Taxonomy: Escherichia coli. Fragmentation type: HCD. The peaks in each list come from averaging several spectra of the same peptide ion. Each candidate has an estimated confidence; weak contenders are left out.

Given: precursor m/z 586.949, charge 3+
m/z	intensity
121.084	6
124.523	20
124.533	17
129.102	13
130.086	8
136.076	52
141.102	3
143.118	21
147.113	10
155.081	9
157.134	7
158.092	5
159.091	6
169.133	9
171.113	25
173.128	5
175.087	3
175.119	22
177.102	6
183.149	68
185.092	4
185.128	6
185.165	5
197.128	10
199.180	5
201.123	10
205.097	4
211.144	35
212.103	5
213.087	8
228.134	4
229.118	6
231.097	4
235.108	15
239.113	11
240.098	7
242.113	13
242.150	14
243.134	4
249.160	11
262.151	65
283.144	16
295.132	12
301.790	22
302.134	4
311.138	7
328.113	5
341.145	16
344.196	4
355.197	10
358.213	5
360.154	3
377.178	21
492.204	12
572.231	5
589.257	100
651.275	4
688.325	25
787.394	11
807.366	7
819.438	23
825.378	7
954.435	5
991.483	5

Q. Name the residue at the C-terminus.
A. It is arginine (R).

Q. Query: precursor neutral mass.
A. Mass (neutral) 1757.825 Da, computed as (m/z − 1.00728) × 3.

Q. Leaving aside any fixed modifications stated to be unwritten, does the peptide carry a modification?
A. None.

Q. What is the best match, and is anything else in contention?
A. YFTEAGVGFVVPDDSR
Conf.: firm, 99%

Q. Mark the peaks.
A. 589.257 -> y5, 262.151 -> y2, 136.076 -> Imm-Y, 688.325 -> y6, 175.119 -> y1, 377.178 -> y3, 283.144 -> a2, 492.204 -> y4, 295.132 -> y5^2, 787.394 -> y7, 197.128 -> int VP, 169.133 -> int VP-CO, 213.087 -> int PD, 825.378 -> b8, 311.138 -> b2, 807.366 -> b8-H2O, 177.102 -> int GF-CO, 328.113 -> int PDD, 572.231 -> y5-NH3, 991.483 -> y9, 158.092 -> y1-NH3, 954.435 -> b9-H2O, 231.097 -> int TE, 651.275 -> b6-H2O, 185.092 -> int PD-CO, 205.097 -> int GF, 302.134 -> int TEA, 228.134 -> int AGV, 360.154 -> y3-NH3